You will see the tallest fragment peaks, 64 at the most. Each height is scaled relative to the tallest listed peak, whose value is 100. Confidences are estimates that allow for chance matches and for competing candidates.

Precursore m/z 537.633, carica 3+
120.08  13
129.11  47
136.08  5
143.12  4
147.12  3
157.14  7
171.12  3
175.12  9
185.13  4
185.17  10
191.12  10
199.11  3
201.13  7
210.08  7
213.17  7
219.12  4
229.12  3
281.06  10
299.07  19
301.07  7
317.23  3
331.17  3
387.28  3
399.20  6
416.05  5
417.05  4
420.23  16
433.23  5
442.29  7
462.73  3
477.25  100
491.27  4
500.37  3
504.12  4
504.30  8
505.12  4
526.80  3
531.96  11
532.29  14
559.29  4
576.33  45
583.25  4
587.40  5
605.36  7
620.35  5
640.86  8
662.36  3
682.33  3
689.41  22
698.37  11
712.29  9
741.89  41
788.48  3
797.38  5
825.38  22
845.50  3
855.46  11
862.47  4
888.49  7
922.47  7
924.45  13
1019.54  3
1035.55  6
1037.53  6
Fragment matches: 741.89: y14++, 532.29: precursor-NH3+++ isotope, 698.37: y13++, 531.96: precursor-NH3+++, 559.29: y6-NH3+, 788.48: y8+
First choice: KSQ[Deamidated]IHDIVLVGGSTR
Reliability: low, 60%
Measured neutral mass: 1609.877 Da

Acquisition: Organism(s): Homo sapiens. Fragmentation | HCD.